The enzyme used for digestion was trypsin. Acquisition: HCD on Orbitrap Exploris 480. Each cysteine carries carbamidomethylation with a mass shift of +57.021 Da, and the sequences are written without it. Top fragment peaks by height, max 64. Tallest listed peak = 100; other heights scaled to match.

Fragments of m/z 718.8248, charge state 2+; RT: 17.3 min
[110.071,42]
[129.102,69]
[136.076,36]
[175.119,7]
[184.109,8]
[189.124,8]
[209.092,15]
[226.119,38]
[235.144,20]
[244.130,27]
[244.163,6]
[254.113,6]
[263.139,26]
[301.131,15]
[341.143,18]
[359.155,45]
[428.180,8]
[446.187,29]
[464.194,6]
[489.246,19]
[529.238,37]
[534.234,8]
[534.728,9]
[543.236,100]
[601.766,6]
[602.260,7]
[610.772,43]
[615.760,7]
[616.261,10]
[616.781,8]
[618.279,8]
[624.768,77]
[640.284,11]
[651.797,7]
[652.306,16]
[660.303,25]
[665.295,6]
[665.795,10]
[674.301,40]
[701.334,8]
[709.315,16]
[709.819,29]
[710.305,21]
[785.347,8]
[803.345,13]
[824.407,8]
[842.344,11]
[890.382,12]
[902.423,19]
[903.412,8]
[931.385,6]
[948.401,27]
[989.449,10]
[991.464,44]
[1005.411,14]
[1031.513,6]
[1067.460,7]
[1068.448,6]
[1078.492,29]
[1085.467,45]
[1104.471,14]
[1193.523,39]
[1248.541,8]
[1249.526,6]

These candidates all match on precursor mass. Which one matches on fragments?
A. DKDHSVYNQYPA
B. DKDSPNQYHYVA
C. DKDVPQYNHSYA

Candidate B. The counts of b and y ions that match are 5 for A, 16 for B and 5 for C.

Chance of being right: 99%
Fragment matches: {"189.124": "y2", "489.246": "y4", "652.306": "y5", "991.464": "y8", "1078.492": "y9", "1193.523": "y10", "244.130": "b2", "359.155": "b3", "446.187": "b4", "543.236": "b5", "785.347": "b7", "948.401": "b8", "1085.467": "b9", "1248.541": "b10", "624.768": "b10++", "674.301": "b11++", "226.119": "b2-H2O", "341.143": "b3-H2O", "428.180": "b4-H2O", "931.385": "b8-NH3", "1067.460": "b9-H2O", "1068.448": "b9-NH3", "534.234": "b9-H2O++", "534.728": "b9-NH3++", "615.760": "b10-H2O++", "616.261": "b10-NH3++", "665.295": "b11-H2O++", "665.795": "b11-NH3++", "709.819": "p-H2O++", "710.305": "p-NH3++", "235.144": "internal-YV-CO", "263.139": "internal-YV", "301.131": "internal-YH", "464.194": "internal-YHY", "640.284": "internal-PNQYH", "803.345": "internal-PNQYHY", "110.071": "immonium H", "136.076": "immonium Y"}